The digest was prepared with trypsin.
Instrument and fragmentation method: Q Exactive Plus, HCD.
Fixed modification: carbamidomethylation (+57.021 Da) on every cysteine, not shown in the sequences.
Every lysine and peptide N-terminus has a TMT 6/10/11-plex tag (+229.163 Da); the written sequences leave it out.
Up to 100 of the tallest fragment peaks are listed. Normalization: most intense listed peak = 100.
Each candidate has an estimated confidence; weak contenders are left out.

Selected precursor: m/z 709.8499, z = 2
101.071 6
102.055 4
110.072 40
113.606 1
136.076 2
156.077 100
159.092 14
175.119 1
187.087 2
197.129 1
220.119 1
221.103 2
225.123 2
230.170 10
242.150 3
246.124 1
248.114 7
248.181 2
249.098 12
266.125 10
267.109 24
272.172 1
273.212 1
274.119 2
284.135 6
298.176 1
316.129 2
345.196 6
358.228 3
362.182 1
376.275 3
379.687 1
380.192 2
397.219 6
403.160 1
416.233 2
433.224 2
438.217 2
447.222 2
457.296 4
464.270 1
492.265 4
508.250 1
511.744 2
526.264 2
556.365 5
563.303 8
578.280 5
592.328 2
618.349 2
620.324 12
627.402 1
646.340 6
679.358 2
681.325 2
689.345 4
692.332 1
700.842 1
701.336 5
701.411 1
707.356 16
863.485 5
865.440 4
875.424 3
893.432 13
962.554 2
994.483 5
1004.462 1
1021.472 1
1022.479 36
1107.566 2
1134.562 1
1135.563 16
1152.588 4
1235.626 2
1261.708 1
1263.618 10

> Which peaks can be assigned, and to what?
m/z 101.071: immonium Q
m/z 102.055: immonium E
m/z 110.072: immonium H
m/z 156.077: y1
m/z 159.092: immonium W
m/z 230.170: whole tag
m/z 242.150: int(LQ)
m/z 246.124: int(SW-28)
m/z 266.125: y2-18
m/z 267.109: y2-17
m/z 274.119: int(SW)
m/z 284.135: y2
m/z 316.129: int(WE)
m/z 345.196: b1
m/z 380.192: y3-17
m/z 397.219: y3
m/z 403.160: int(SWE)
m/z 464.270: a2
m/z 492.265: b2
m/z 508.250: y4-18
m/z 526.264: y4
m/z 592.328: a3
m/z 620.324: b3
m/z 679.358: a4
m/z 689.345: b4-18
m/z 700.842: precursor-18^2
m/z 701.336: precursor-17^2
m/z 707.356: b4
m/z 865.440: a5
m/z 875.424: b5-18
m/z 893.432: b5
m/z 994.483: a6
m/z 1004.462: b6-18
m/z 1022.479: b6
m/z 1107.566: a7
m/z 1135.563: b7
m/z 1235.626: a8
m/z 1263.618: b8

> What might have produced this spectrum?
1. DFQSWELQH: secure

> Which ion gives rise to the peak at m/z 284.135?
Ion: y2. m/z: 284.135. Corresponds to the last 2 residues (QH), charge 1+.

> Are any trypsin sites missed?
Missed cleavages: none.